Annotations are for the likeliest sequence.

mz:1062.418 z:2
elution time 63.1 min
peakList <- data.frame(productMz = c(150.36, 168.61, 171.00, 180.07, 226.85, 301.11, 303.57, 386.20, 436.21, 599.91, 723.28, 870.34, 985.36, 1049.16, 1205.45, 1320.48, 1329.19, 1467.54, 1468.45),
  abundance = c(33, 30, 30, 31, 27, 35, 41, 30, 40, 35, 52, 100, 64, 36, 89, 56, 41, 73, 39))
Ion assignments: y4 at 436.21, y7 +GDD at 723.28, y8 +F at 870.34, y9 +D at 985.36, y11 +GY at 1205.45, y12 +D at 1320.48, y13 +F at 1467.54, int. GGDA at 301.11
Best match: IGGDAGDAFDGYDFGDDSSDK (fairly confident)
Formula: C89H122N22O39
Theoretical neutral mass: 2122.8240 Da
Intensity explained: 58%
Bond coverage: 7 of 20
Protein match: Fibrinogen gamma-B chain (FGG, P12799)
Species: Bos taurus
Neutral mass: 2122.821 Da
Specificity: one end was not made by the enzyme

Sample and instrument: Taxonomy: Bos taurus. Peptides were generated by digestion with trypsin. Source instrument: Q Exactive HF.